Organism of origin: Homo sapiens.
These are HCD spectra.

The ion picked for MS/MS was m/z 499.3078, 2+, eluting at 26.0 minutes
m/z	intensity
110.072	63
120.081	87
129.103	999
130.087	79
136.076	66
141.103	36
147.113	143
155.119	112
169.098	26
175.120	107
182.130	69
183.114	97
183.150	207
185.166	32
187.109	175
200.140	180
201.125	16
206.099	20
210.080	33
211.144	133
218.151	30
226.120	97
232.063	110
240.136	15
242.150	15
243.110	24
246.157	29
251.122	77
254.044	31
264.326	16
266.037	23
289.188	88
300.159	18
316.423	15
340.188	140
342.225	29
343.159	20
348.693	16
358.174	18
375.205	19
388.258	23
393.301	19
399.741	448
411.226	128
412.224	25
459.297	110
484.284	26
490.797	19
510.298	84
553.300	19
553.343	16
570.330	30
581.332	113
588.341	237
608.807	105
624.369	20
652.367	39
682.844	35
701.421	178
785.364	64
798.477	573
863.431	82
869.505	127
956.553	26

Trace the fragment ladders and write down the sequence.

Since the precursor at m/z 499.3078 has charge 2+, its neutral mass is 996.601 Da.

Beginning at water plus a proton (19.018), read the y ions from the C-terminus:
y1 147.113: +128.095 = K
y2 218.151: +71.038 = A
y3 289.188: +71.037 = A
y4 388.258: +99.070 = V
y5 459.297: +71.039 = A
y6 588.341: +129.044 = E
y7 701.421: +113.080 = L/I
y8 798.477: +97.056 = P
y9 869.505: +71.028 = A
MH+ exceeds the last y ion by 128.10, corresponding to K

The spectrum matches KAPLEAVAAK, whose calculated mass is 996.597 Da. Caveat: nothing in these steps tells L from I.

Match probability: 99%
What each peak is: 147.113: y1; 218.151: y2; 289.188: y3; 388.258: y4; 459.297: y5; 588.341: y6; 701.421: y7; 798.477: y8; 399.741: y8++; 869.505: y9; 200.140: b2; 129.103: y1-H2O; 130.087: y1-NH3; 201.125: y2-NH3; 570.330: y6-H2O; 182.130: b2-H2O; 183.114: b2-NH3; 490.797: precursor-NH3++; 141.103: int(AP-CO); 169.098: int(AP); 183.150: int(PL-CO); 211.144: int(PL); 242.150: int(AVA); 300.159: int(EAV); 340.188: int(PLE); 411.226: int(APLE); 510.298: int(PLEAV); 581.332: int(PLEAVA)